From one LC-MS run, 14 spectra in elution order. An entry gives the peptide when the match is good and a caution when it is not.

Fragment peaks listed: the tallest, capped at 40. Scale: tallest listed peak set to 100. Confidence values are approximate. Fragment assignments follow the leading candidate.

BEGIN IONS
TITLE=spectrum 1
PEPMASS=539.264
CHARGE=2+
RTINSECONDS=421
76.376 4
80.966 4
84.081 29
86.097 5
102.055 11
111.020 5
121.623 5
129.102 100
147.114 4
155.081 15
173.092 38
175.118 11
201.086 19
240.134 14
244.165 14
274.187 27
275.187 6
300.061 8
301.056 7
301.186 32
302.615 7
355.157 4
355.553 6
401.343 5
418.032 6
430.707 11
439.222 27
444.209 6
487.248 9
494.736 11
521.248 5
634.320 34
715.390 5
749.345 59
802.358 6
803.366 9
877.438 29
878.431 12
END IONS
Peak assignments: 129.102 = y(1)-H2O, 749.345 = y(7), 173.092 = a(2), 634.320 = y(6), 301.186 = y(3), 84.081 = imm K-NH3, 877.438 = y(8), 439.222 = y(8)++, 201.086 = b(2), 155.081 = int(GP), 244.165 = y(2), 102.055 = imm E, 494.736 = y(9)-H2O++, 430.707 = y(8)-NH3++, 487.248 = y(5), 444.209 = b(4), 147.114 = y(1)
Possible identities: {"AEKDFGEGPK": "almost certain, 99%"}
Bond coverage: 7 of 9

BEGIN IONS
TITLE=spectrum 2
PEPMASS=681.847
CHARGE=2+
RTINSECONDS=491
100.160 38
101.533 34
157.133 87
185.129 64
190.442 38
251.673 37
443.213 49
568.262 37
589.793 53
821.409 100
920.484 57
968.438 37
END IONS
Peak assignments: 821.409 = y(7), 157.133 = a(2), 185.129 = b(2), 920.484 = y(8), 589.793 = y(10)++, 443.213 = b(4)
Possible identities: {"ALEEVSNKTSER": "highly likely, 90%"}
Bond coverage: 3 of 11

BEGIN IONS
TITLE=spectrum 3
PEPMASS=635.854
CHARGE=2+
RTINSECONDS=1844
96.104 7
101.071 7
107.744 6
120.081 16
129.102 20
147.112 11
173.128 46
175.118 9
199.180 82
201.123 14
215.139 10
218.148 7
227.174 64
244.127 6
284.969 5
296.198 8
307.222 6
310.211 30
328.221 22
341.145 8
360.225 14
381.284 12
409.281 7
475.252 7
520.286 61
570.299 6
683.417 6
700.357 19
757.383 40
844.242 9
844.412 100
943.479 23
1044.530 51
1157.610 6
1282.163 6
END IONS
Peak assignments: 844.412 = y(9), 199.180 = a(2), 227.174 = b(2), 1044.530 = y(11), 757.383 = y(8), 310.211 = b(3)-H2O, 943.479 = y(10), 328.221 = b(3), 129.102 = y(1)-H2O, 700.357 = y(7), 201.123 = y(2)-NH3, 360.225 = y(4), 147.112 = y(1), 215.139 = int(LT), 341.145 = int(PQD), 218.148 = y(2), 475.252 = y(5), 101.071 = imm Q, 409.281 = b(4)-H2O, 570.299 = y(12)-H2O++, 244.127 = int(VSG), 1157.610 = y(12)
Possible identities: {"ILTVSGPQDAAAK": "almost certain, 99%"}
Bond coverage: 10 of 12

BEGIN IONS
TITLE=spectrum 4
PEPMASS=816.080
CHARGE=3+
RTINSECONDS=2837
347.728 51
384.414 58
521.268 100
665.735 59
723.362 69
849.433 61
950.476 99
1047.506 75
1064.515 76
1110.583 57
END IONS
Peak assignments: 521.268 = y(5), 950.476 = b(9), 1064.515 = y(10), 1047.506 = y(10)-NH3, 849.433 = y(8)
Possible identities: {"LNPGEKVPDPSTFNTNTISSTAR": "about even, 60%", "another sequence or form": "about even, 40%"}

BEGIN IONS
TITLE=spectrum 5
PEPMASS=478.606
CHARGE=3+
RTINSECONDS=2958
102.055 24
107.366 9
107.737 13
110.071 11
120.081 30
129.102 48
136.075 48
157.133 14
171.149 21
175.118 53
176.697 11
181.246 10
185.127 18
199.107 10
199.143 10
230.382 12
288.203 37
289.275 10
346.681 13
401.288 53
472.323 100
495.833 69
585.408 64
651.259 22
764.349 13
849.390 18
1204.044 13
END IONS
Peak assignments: 472.323 = y(4), 585.408 = y(5), 175.118 = y(1), 401.288 = y(3), 136.075 = imm Y, 288.203 = y(2), 102.055 = imm E, 171.149 = a(2), 185.127 = int(IA), 849.390 = b(7), 157.133 = int(IA-CO), 199.143 = b(2)
Possible identities: {"VVKDDYEIALLR": "almost certain, 99%"}
Bond coverage: 6 of 11

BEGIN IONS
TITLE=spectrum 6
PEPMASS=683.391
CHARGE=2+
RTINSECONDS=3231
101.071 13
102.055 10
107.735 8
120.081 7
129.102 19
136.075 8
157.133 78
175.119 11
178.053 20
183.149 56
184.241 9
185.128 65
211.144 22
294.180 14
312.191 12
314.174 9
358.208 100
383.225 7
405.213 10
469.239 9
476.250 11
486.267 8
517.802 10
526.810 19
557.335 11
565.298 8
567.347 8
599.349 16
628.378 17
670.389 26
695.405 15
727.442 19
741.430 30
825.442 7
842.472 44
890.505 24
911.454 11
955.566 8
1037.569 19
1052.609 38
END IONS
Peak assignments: 358.208 = y(4), 157.133 = a(2), 185.128 = b(2), 183.149 = int(PL-CO), 842.472 = y(9), 1052.609 = y(11), 741.430 = y(8), 670.389 = y(7), 211.144 = int(PL), 129.102 = y(1)-H2O, 526.810 = y(11)++, 599.349 = y(6), 294.180 = int(PLT-H2O), 101.071 = imm Q, 312.191 = int(PLT), 102.055 = imm E, 517.802 = y(11)-H2O++, 314.174 = b(3), 469.239 = y(5)-NH3, 486.267 = y(5), 955.566 = y(10), 567.347 = int(PLTAAL), 825.442 = y(9)-NH3
Possible identities: {"AIEPLTAALQPGGK": "almost certain, 99%"}
Bond coverage: 9 of 13
Probably co-isolated: VTQFYVAPTALR [z=2] - 175.119 = y(1), 476.250 = b(4), 628.378 = y(6), 727.442 = y(7), 890.505 = y(8)

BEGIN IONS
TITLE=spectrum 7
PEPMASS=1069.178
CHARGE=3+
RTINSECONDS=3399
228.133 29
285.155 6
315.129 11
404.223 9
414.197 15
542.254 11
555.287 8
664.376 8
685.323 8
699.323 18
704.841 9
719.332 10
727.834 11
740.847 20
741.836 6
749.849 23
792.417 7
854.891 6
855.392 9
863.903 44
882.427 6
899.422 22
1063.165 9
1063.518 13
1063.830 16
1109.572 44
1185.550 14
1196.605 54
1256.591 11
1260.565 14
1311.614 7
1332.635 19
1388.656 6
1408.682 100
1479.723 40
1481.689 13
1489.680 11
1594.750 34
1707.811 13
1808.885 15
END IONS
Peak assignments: 1408.682 = b(12), 863.903 = y(13)++, 1479.723 = b(13), 1594.750 = y(12)-H2O, 899.422 = y(14)++, 414.197 = y(6)++, 1063.518 = parent-NH3+++, 855.392 = y(13)-NH3++, 1063.165 = parent-H2O+++, 704.841 = b(12)++
Possible identities: {"APKPNFVVEHEC[Carbamidomethyl]ANWEKVDKWAEEHR": "about even, 60%", "another sequence or form": "about even, 40%"}

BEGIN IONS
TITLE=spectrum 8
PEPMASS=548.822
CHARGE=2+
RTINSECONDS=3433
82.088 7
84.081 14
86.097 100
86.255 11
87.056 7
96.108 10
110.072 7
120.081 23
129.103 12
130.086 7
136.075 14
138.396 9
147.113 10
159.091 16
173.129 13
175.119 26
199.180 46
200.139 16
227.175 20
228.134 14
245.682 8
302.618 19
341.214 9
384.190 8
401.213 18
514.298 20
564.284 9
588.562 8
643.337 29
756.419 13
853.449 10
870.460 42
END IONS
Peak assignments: 86.097 = imm L/I, 199.180 = a(2), 870.460 = y(7), 643.337 = y(5), 175.119 = y(1), 514.298 = y(4), 227.175 = b(2), 401.213 = y(3), 200.139 = int(LN-CO), 228.134 = int(LN), 756.419 = y(6), 853.449 = y(7)-NH3, 341.214 = b(3), 384.190 = y(3)-NH3, 87.056 = imm N
Possible identities: {"LLNIEIPER": "almost certain, 99%"}
Bond coverage: 6 of 8

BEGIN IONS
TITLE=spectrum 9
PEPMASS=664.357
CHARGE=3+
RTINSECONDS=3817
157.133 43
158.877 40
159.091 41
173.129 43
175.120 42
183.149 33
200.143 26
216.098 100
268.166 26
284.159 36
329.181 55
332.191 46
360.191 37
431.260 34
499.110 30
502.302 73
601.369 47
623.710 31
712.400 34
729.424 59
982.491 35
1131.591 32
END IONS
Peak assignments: 216.098 = b(2), 502.302 = y(5), 729.424 = y(7), 329.181 = b(3), 601.369 = y(6), 332.191 = y(3), 712.400 = y(7)-NH3, 431.260 = y(4)
Possible identities: {"SQLVFGTEAETVQVAVGQK": "highly likely, 90%"}
Bond coverage: 7 of 18

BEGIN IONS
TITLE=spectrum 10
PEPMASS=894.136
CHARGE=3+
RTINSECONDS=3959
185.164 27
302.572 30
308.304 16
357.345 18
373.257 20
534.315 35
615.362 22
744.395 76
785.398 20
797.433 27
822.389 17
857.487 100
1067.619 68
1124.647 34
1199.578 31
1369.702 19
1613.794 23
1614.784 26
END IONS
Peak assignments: 857.487 = y(7), 744.395 = y(6), 1067.619 = y(9), 534.315 = y(9)++, 1124.647 = y(10), 185.164 = a(2), 797.433 = b(8), 1614.784 = b(16) iso1, 1613.794 = b(16), 615.362 = y(5), 373.257 = y(3)
Possible identities: {"IVGATAHFVTSDLDEGPIIEQNVVR": "highly likely, 90%"}
Bond coverage: 7 of 24

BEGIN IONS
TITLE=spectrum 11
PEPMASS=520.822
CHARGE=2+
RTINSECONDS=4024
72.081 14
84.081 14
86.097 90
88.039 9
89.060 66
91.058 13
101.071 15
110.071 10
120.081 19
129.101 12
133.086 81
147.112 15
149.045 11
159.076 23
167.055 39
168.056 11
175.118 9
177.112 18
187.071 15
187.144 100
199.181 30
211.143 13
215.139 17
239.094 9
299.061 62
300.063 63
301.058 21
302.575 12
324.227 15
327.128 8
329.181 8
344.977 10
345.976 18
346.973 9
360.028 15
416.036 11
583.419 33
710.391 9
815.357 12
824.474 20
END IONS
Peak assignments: 86.097 = imm L/I, 583.419 = y(5), 159.076 = a(2), 147.112 = y(1), 187.071 = b(2), 84.081 = imm K-NH3, 129.101 = y(1)-H2O, 88.039 = a(1), 327.128 = b(4)-H2O
Possible identities: {"DATGIPILIK": "highly likely, 90%"}
Bond coverage: 3 of 9

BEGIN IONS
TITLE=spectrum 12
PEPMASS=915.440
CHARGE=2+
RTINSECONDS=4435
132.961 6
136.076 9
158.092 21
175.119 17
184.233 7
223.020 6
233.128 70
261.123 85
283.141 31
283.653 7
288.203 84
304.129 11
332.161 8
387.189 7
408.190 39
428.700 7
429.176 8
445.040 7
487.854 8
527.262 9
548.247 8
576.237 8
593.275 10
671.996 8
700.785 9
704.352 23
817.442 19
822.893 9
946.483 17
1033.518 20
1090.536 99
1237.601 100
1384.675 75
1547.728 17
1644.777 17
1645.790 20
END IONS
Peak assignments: 1237.601 = y(11), 1090.536 = y(10), 261.123 = int(PY), 288.203 = y(2), 1384.675 = y(12), 233.128 = int(PY-CO), 408.190 = int(PYF), 283.141 = b(3), 704.352 = y(6), 158.092 = a(2), 1033.518 = y(9), 1645.790 = y(14) iso1, 817.442 = y(7), 1644.777 = y(14), 175.119 = y(1), 1547.728 = y(13), 946.483 = y(8), 593.275 = b(5), 136.076 = imm Y, 822.893 = y(14)++, 576.237 = b(5)-NH3, 429.176 = b(4)-NH3, 332.161 = int(APY), 387.189 = int(GSEI)
Possible identities: {"NAPYFFGSEITEADIR": "almost certain, 99%"}
Bond coverage: 11 of 15

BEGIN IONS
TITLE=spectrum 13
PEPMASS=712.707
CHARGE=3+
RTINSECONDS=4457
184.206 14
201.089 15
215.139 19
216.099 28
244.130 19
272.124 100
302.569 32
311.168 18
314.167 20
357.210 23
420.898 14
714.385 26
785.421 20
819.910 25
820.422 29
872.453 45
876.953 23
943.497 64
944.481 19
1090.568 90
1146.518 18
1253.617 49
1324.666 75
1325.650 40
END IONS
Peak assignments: 272.124 = b(3), 1090.568 = y(10), 1324.666 = y(12), 943.497 = y(9), 1253.617 = y(11), 872.453 = y(8), 216.099 = int(NT), 714.385 = y(6), 819.910 = y(15)++, 314.167 = int(AEI), 785.421 = y(7), 244.130 = a(3)
Possible identities: {"AAEIINTVAYFASAAQRPDK": "highly likely, 90%"}
Bond coverage: 9 of 19

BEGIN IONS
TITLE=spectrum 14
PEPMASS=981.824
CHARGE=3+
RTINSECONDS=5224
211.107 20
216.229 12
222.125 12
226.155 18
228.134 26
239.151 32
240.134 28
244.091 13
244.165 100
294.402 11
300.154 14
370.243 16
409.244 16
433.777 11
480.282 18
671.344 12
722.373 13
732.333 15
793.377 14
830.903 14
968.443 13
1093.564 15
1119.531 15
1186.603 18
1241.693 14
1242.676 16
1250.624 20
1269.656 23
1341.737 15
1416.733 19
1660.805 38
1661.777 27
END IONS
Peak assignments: 1660.805 = y(14), 228.134 = b(2), 1269.656 = y(11), 1250.624 = y(23)++, 211.107 = b(2)-NH3, 1416.733 = y(12), 1186.603 = y(21)++, 480.282 = y(4), 409.244 = y(3), 370.243 = int(KIQ), 1093.564 = y(19)++, 300.154 = int(GEL), 830.903 = y(14)++
Possible identities: {"VQDTGAGELADLIDEFSEGKIQFAYVK": "highly likely, 90%"}
Bond coverage: 9 of 26

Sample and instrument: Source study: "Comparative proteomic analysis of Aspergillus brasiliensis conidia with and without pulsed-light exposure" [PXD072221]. The sample was obtained from Aspergillus brasiliensis CBS 101740. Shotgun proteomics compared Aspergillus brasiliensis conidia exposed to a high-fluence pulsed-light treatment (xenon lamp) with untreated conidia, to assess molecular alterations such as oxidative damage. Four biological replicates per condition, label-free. Experimental condition: strain: CBS 101740; material: conidia; treatment: pulsed light; dose: 1.24 J/cm2. Enzymatic digestion was performed using trypsin. These spectra were measured on Q Exactive HF.